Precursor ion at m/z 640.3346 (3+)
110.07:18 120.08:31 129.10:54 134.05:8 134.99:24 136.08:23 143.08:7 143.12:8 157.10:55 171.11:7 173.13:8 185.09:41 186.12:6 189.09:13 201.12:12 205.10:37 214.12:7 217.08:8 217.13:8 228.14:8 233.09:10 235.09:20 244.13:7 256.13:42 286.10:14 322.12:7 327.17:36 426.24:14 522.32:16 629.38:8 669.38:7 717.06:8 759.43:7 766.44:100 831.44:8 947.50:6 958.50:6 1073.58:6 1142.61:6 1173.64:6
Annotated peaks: y1 +D at 134.05 | y2 +T at 235.09 | y3 +S at 322.12 | b2 +[+42.0106]-AA at 185.09 | b3 +A at 256.13 | b4 +A at 327.17 | b5 +V at 426.24 | y2-H2O at 217.08 | a2 at 157.10 | a3 at 228.14 | int AAA at 214.12 | imm. F at 120.08
Leading candidate: [+42.0106]-AAAAVVEFQRAQSLLSTD
Confidence: highly likely
PTMs: acetylation on the N-terminus
Monoisotopic mass: 1917.9796 Da
Precursor mass error: +1.2 ppm
Bonds covered: 7 of 17
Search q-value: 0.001
From protein: 26S proteasome non-ATPase regulatory subunit 11 (PSMD11, O00231)
Neutral mass: 1917.982 Da

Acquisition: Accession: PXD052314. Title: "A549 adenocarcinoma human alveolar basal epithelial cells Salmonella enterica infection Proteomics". Organisms in this study: Escherichia coli and Homo sapiens. Sample preparation did not include digestion with a protease. Spectra were recorded on Orbitrap Exploris 480 using HCD fragmentation.